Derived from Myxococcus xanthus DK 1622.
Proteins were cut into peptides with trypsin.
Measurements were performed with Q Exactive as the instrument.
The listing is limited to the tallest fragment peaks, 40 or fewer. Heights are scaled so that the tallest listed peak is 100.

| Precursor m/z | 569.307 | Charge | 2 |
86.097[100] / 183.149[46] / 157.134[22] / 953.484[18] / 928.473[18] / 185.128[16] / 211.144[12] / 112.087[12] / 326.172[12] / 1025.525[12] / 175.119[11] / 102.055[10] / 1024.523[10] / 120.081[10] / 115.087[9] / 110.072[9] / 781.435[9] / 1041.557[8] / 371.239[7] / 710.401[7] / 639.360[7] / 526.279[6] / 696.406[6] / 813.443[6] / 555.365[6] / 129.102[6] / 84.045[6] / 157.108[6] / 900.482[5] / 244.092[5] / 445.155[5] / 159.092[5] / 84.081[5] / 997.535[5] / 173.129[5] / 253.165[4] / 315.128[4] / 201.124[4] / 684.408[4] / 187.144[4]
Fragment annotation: 175.119 -> y1 | 526.279 -> y4 | 639.360 -> y5 | 710.401 -> y6 | 781.435 -> y7 | 953.484 -> y9 | 1024.523 -> y10 | 185.128 -> b2 | 157.108 -> y1-H2O | 157.134 -> a2 | 244.092 -> AGD internal | 315.128 -> AGDA internal | 86.097 -> imm. L/I | 112.087 -> imm. R-NH3 | 120.081 -> imm. F | 1025.525 -> y10 M+1
Shortlist:
1. IAGDAALGFFR, probability 99%
Formula: C53H80N14O14; Bonds covered: 7 of 10; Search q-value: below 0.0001; From protein: Histidinol-phosphatase (MXAN_4223, Q1D4M5); Protein positions: 17-27; Observed mass: 1136.599 Da; Residues whose order the peaks leave open: G3-D4, G8-F10